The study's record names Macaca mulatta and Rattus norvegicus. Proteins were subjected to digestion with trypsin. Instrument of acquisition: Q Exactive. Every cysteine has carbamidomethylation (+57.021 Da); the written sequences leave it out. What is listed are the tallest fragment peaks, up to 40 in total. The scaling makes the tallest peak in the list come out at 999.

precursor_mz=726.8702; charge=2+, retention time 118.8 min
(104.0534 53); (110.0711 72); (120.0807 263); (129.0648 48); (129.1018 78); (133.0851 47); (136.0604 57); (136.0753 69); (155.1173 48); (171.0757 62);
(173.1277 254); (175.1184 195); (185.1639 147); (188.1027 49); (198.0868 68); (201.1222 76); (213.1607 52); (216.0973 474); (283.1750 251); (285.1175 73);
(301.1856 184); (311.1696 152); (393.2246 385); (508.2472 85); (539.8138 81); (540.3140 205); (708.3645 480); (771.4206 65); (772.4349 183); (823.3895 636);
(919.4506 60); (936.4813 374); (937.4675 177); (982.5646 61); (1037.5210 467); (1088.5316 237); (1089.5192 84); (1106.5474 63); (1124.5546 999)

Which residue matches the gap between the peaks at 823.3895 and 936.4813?
The residue matching the gap of 113.0918 is leucine or isoleucine (L/I), residue mass 113.0841.

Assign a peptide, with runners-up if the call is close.
AGSISTLDSLDFAR [very high]

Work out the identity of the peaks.
imm F = 120.0807; b2 = 129.0648; int(SI-CO) = 173.1277; y1 = 175.1184; a3 = 188.1027; b3-H2O = 198.0868; int(SI) = 201.1222; b3 = 216.0973; b4-H2O = 311.1696; y3 = 393.2246; y4 = 508.2472; y6 = 708.3645; y7 = 823.3895; y8-NH3 = 919.4506; y8 = 936.4813; y9 = 1037.5210; y10-H2O = 1106.5474; y10 = 1124.5546

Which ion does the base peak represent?
The signal at m/z 1124.5546 corresponds to y10, namely the last 10 residues (STLDSLDFAR), charge 1+.

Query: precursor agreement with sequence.
Theoretical m/z 726.8701; mass error +0.2 ppm.

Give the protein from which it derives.
RAB11 binding and LisH domain, coiled-coil and HEAT repeat containing (RELCH, F6WEL3, Macaca mulatta), residues 178 to 191 (other genes whose proteins hold it: 3).